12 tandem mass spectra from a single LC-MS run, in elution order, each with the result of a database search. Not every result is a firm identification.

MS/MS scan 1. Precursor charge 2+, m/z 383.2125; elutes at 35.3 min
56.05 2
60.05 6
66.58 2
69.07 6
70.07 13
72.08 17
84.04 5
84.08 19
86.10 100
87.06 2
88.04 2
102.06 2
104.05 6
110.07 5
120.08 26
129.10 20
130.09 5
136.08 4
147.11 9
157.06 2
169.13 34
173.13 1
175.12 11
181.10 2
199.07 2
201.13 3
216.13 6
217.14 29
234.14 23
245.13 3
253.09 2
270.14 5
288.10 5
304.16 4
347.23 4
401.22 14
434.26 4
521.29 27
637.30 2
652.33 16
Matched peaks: {"147.11": "y1+ +K", "234.14": "y2+ +S", "347.23": "y3+ +I", "434.26": "y4+ +S", "521.29": "y5+ +S", "652.33": "y6+ +M", "245.13": "b2+ +IM", "129.10": "y1-H2O+", "130.09": "y1-NH3+", "216.13": "y2-H2O+", "217.14": "a2+", "173.13": "int SI-CO", "201.13": "int SI", "60.05": "immonium S", "84.08": "immonium K-NH3", "86.10": "immonium L/I", "104.05": "immonium M"}
What it could be:
1. IMSSISK	near certain, 99%
Formula: C32H60N8O11S
Calculated mass: 764.4102 Da
Bonds covered: 6 of 6
From protein: High molecular weight rhoptry protein 2 (RhopH2, A0A509AKZ5)
Protein positions: 542-548
Order not shown by the fragments: none

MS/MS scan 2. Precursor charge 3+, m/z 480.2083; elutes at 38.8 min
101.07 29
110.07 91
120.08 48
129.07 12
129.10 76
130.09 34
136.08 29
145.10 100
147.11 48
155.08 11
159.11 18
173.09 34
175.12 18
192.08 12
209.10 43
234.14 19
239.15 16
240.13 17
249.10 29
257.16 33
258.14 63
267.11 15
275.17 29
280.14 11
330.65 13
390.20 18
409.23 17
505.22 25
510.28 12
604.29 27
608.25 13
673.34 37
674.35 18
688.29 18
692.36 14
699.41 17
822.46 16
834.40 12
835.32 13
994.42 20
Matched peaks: {"147.11": "y1+ +K", "275.17": "y2+ +Q", "390.20": "y3+ +D", "505.22": "y4+ +D", "604.29": "y5+ +V", "173.09": "b2+ +TA", "688.29": "b6+", "835.32": "b7+ +M[Oxidation]", "129.10": "y1-H2O+", "130.09": "y1-NH3+", "257.16": "y2-H2O+", "258.14": "y2-NH3+", "834.40": "y7-CH4SO+", "994.42": "y8-CH4SO+", "155.08": "b2-H2O+", "145.10": "a2+", "209.10": "int AH", "280.14": "int AAH", "101.07": "immonium Q", "110.07": "immonium H", "120.08": "immonium F"}
What it could be:
1. TAAHC[Carbamidomethyl]FM[Oxidation]VDDQK	near certain, 99%
Formula: C59H91N17O21S2
Calculated mass: 1437.6017 Da
Bonds covered: 7 of 11
Order not shown by the fragments: T1-A2, A3-F6

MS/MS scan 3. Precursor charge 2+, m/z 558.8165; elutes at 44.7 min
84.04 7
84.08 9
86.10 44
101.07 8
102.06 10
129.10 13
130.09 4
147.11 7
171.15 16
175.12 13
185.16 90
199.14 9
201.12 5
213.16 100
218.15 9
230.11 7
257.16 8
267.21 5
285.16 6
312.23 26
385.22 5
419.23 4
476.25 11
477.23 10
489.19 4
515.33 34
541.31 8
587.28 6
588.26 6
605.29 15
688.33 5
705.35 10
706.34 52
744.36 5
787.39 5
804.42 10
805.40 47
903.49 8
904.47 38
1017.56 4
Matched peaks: {"147.11": "y1+ +K", "218.15": "y2+ +A", "477.23": "y5+ +GSN[Deamidated]", "605.29": "y6+ +Q", "706.34": "y7+ +T", "805.40": "y8+ +V", "904.47": "y9+ +V", "1017.56": "y10+ +L", "213.16": "b2+ +VL", "312.23": "b3+ +V", "129.10": "y1-H2O+", "130.09": "y1-NH3+", "201.12": "y2-NH3+", "230.11": "y5-H2O++", "587.28": "y6-H2O+", "588.26": "y6-NH3+", "688.33": "y7-H2O+", "787.39": "y8-H2O+", "185.16": "a2+", "171.15": "int VV-CO", "199.14": "int VV", "84.04": "immonium Q-NH3", "84.08": "immonium K-NH3", "86.10": "immonium L/I", "101.07": "immonium Q"}
What it could be:
1. VLVVTQGSN[Deamidated]AK	toss-up, 55%
2. VLVVTQ[Deamidated]GSNAK	toss-up, 40%

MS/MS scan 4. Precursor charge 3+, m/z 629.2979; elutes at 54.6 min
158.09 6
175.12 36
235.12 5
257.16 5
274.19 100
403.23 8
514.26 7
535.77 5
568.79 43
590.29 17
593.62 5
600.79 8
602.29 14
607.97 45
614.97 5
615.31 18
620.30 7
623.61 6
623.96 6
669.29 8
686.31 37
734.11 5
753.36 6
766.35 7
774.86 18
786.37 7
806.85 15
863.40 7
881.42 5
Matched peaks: {"175.12": "y1+ +R", "274.19": "y2+ +V", "403.23": "y3+ +E", "600.79": "y9++", "786.37": "y12++ +LEE", "686.31": "b5+", "535.77": "b8++ +VRE", "806.85": "b12++", "158.09": "y1-NH3+", "257.16": "y2-NH3+", "514.26": "y4-H2O+", "615.31": "y5-CH4SO+", "881.42": "y7-CH4SO+", "568.79": "y9-CH4SO++", "669.29": "b5-NH3+", "607.97": "precursor-CH4SO+++", "623.61": "precursor-NH3+++"}
What it could be:
1. [Carbamyl]-DRLEEVREHM[Oxidation]EEVR	long shot, 35%
2. other	likely, 65%

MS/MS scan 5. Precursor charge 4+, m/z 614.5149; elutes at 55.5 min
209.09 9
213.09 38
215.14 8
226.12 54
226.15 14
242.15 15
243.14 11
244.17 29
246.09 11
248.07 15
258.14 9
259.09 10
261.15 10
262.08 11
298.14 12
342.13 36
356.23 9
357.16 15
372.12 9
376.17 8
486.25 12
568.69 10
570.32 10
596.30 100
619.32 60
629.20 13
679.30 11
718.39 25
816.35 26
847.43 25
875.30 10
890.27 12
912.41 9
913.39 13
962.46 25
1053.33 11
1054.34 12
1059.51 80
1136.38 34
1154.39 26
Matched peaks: {"244.17": "y2+ +PK", "619.32": "y5+ +SC[Carbamidomethyl]K", "718.39": "y6+ +V", "847.43": "y7+ +E", "962.46": "y8+ +D", "1059.51": "y9+ +P", "262.08": "b2+ +TC[Carbamidomethyl]", "890.27": "b7+", "1053.33": "b8+ +Y", "1154.39": "b9+ +T", "226.15": "y2-H2O+", "1136.38": "b9-H2O+", "568.69": "b9-H2O++", "213.09": "int PD", "215.14": "int TL", "226.12": "int QP", "242.15": "int LQ", "248.07": "int C[Carbamidomethyl]S", "342.13": "int PDE", "376.17": "int SC[Carbamidomethyl]K", "1054.34": "b8+ 13C"}
What it could be:
1. TC[Carbamidomethyl]SC[Carbamidomethyl]HEDYTLQPDEVSC[Carbamidomethyl]KPK as its M+1 isotope	near certain, 99%
Formula: C100H156N28O38S3
Calculated mass: 2453.0297 Da
Bonds covered: 10 of 19
Order not shown by the fragments: T1-C2, S3-D7, L10-Q11, S16-K18, P19-K20

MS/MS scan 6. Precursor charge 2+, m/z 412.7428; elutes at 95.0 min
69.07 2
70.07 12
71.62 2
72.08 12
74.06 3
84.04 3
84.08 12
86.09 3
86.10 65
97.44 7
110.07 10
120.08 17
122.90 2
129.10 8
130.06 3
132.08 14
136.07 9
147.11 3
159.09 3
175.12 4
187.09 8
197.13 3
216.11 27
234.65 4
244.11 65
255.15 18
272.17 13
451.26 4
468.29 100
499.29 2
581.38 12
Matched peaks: {"175.12": "y1+ +R", "272.17": "y2+ +P", "468.29": "y4+ +PV", "234.65": "y4++", "581.38": "y5+ +I", "244.11": "b2+ +GW", "255.15": "y2-NH3+", "451.26": "y4-NH3+", "216.11": "a2+", "197.13": "int PV", "70.07": "immonium P", "72.08": "immonium V", "86.10": "immonium L/I", "159.09": "immonium W"}
What it could be:
1. GWIPVPR	very likely, 90%
Formula: C40H61N11O8
Calculated mass: 823.4705 Da
Bonds covered: 4 of 6
Order not shown by the fragments: G1-W2, P4-V5

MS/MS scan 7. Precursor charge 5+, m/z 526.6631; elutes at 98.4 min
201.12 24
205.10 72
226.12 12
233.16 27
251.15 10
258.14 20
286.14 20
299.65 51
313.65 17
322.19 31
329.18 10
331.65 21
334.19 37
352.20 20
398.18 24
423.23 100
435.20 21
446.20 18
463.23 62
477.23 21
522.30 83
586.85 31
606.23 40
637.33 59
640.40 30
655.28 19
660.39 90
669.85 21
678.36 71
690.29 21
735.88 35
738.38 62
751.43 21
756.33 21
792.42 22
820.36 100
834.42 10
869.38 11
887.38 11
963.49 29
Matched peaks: {"322.19": "y2+ +FR", "423.23": "y3+ +T", "522.30": "y4+ +V", "637.33": "y5+ +D", "738.38": "y6+ +T", "963.49": "y8+ +PQ", "678.36": "y11++ +HRV", "735.88": "y12++ +D", "792.42": "y13++ +L", "398.18": "b3+ +M[Oxidation]LH", "690.29": "b5+ +EY", "669.85": "y11-NH3++", "334.19": "b3-CH4SO+", "463.23": "b4-CH4SO+", "869.38": "b8-CH4SO+", "286.14": "int N[Deamidated]GL"}
What it could be:
1. M[Oxidation]LHEYAN[Deamidated]GLLDHRVPQTDVTFR	very likely, 85%
2. other	long shot, 15%
Formula: C115H177N33O36S
Calculated mass: 2628.2755 Da
Bonds covered: 11 of 21
Order not shown by the fragments: M1-H3, E4-Y5, A6-L9, H12-V14, P15-Q16, F21-R22

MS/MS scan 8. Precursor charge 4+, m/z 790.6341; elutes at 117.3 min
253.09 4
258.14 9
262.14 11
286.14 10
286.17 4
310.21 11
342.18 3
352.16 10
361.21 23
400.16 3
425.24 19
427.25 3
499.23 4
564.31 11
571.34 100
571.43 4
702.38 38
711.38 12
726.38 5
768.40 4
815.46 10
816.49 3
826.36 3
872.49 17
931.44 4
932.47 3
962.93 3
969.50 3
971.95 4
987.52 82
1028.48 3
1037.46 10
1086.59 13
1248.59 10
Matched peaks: {"262.14": "y2+ +DK", "361.21": "y3+ +V", "571.34": "y5+ +PI", "286.17": "y5++", "702.38": "y6+ +M", "815.46": "y7+ +I", "872.49": "y8+ +G", "987.52": "y9+ +N[Deamidated]", "1086.59": "y10+ +V", "564.31": "b5+", "711.38": "b6+ +F", "768.40": "b7+ +G", "1248.59": "b11+", "971.95": "b17++", "1037.46": "b18++ +M", "969.50": "y9-H2O+", "253.09": "int DH", "286.14": "int N[Deamidated]GI", "310.21": "int PIV", "342.18": "int IMP", "352.16": "int VDH", "400.16": "int DHF", "425.24": "int PIVD", "499.23": "int VDHF"}
What it could be:
1. VLVDHFGYTTDGKHEQDMVN[Deamidated]GIMPIVDK	very likely, 90%
Formula: C139H215N35O45S2
Calculated mass: 3158.5053 Da
Bonds covered: 13 of 27
Order not shown by the fragments: V1-H5, Y8-D11, G12-D17, P24-I25, D27-K28

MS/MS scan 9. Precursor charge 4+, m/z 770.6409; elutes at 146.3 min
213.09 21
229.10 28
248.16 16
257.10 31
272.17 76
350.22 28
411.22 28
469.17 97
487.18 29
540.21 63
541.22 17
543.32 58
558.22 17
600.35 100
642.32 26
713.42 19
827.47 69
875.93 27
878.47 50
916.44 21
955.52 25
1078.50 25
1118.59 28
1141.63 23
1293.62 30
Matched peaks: {"543.32": "y5+", "272.17": "y5++", "600.35": "y6+ +G", "713.42": "y7+ +L", "827.47": "y8+ +N", "955.52": "y9+ +Q", "1118.59": "y10+ +Y", "350.22": "b3+ +VLH"}
What it could be:
1. VLHM[Oxidation]NTGSC[Carbamidomethyl]LPHLLSHFYQNLGPGTIR as its M+1 isotope	likely, 65%
2. VLHMNTGSC[Carbamidomethyl]LPH[Oxidation]LLSHFYQNLGPGTIR as its M+1 isotope	long shot, 10%
3. VLHMNTGSC[Carbamidomethyl]LPHLLSH[Oxidation]FYQNLGPGTIR as its M+1 isotope	long shot, 10%
4. other	long shot, 15%

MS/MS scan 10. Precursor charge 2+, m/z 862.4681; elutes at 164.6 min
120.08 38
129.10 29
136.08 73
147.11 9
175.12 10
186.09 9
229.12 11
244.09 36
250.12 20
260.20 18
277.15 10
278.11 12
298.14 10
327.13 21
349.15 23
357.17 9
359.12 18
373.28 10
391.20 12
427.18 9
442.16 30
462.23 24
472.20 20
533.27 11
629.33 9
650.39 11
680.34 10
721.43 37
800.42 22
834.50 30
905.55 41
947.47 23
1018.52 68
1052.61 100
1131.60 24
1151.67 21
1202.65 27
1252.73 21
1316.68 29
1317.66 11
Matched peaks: none made
What it could be: no peptide assigned

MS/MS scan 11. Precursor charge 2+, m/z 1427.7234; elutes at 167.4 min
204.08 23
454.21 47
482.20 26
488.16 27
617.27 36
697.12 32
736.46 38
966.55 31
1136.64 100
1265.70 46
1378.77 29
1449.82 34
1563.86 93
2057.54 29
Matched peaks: {"736.46": "y6+", "966.55": "y8+ +TE", "1136.64": "y10+ +GL", "1265.70": "y11+ +E", "1378.77": "y12+ +I", "1449.82": "y13+ +A", "1563.86": "y14+ +N", "482.20": "b5+", "454.21": "a5+"}
What it could be:
1. YGGGFYSTQDTINAIEGLTEYSLLLK as its M+1 isotope	very likely, 90%
Formula: C130H197N29O43
Calculated mass: 2852.4120 Da
Bonds covered: 8 of 25
Order not shown by the fragments: Y1-F5, Y6-I12, G17-L18, T19-E20, Y21-K26

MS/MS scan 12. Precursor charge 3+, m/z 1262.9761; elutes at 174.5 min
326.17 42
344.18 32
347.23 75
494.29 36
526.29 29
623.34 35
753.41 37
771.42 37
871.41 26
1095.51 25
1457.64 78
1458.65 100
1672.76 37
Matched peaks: {"347.23": "y3+ +LSK", "494.29": "y4+ +F", "623.34": "y5+ +E", "1095.51": "y9+", "1457.64": "y12+ +SQM[Oxidation]", "344.18": "b3+ +LTE", "771.42": "b7+", "326.17": "b3-H2O+", "753.41": "b7-H2O+", "1458.65": "y12+ 13C"}
What it could be:
1. LTEVQSIITATSANTELVLETLSQM[Oxidation]DDLEEFLSK as its M+2 isotope	toss-up, 60%
2. other	toss-up, 40%

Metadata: The digestion used trypsin. Acquisition was done on Q Exactive Plus.